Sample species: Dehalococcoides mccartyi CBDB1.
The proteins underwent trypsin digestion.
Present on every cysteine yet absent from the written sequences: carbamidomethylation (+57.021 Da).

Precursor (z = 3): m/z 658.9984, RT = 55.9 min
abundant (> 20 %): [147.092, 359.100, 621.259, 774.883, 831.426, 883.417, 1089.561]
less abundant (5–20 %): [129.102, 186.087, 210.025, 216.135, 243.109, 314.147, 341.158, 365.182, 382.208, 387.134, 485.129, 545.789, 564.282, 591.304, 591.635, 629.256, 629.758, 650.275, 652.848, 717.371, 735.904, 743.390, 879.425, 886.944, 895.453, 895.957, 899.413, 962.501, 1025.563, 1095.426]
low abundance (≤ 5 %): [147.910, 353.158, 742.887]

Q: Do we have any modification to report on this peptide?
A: Yes, the peptide carries oxidation on M16.

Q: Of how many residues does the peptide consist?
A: It has 17 residues.

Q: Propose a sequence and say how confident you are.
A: ANQIDESKPISDLEIM[Oxidation]R (firm, 99%)

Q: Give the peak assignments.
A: b2+ at 186.087; b3+ at 314.147; y4+ at 564.282; y11++ at 652.848; y12++ at 717.371; y13-CH4SO++ at 742.887; y13-CH4SO++ 13C at 743.390; y13++ at 774.883; y14++ at 831.426; y7+ at 879.425; y15-NH3++ at 886.944; y15++ at 895.453; y15++ 13C at 895.957; y9-CH4SO+ at 1025.563; y9+ at 1089.561

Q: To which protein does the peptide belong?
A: Threonine--tRNA ligase (thrS, Q3ZXB5), residues 2 to 18.

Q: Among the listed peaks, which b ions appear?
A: b2 and b3.